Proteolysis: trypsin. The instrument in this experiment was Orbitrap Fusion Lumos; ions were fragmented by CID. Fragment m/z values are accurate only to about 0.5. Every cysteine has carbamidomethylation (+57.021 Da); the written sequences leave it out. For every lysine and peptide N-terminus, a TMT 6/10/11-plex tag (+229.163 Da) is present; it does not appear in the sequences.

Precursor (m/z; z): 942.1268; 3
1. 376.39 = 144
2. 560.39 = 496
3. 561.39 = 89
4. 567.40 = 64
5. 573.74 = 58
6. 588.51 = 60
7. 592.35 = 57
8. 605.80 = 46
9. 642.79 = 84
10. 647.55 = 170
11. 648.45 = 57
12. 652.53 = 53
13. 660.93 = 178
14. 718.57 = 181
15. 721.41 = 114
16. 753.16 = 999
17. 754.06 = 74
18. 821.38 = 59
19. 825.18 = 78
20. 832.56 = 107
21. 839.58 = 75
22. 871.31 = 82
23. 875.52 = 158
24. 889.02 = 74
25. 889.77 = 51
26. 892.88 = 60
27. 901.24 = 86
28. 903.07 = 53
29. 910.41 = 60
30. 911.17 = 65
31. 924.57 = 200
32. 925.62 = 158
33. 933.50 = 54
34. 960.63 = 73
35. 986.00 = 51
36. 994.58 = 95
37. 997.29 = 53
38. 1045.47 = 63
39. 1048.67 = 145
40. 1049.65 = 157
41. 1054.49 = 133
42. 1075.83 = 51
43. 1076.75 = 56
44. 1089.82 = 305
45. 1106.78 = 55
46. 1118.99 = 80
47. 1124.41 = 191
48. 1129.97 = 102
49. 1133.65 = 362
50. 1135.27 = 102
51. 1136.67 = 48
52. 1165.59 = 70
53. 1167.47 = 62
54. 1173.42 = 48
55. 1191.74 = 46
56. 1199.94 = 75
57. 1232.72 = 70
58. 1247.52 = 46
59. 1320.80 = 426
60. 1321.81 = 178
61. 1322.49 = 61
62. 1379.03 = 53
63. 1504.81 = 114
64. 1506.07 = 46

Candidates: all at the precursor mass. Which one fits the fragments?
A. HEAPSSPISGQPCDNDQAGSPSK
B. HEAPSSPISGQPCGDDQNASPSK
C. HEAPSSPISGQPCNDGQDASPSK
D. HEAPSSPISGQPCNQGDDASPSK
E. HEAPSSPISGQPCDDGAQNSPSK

B
For the b and y ions, the match counts are 15 for A, 20 for B, 16 for C, 17 for D and 16 for E.

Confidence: firm
Assigned peaks: 376.39 (y1), 560.39 (y3), 561.39 (y3 isotope), 567.40 (b3), 647.55 (y4), 648.45 (y4 isotope), 660.93 (b11++), 718.57 (y5), 753.16 (y12++), 832.56 (y6), 875.52 (b15++), 889.02 (y15++), 960.63 (y7), 997.29 (b17++), 1048.67 (b8), 1089.82 (b19++), 1124.41 (b20-H2O++ or b20-NH3++), 1129.97 (y20++), 1320.80 (b11), 1321.81 (b11 isotope), 1504.81 (y12)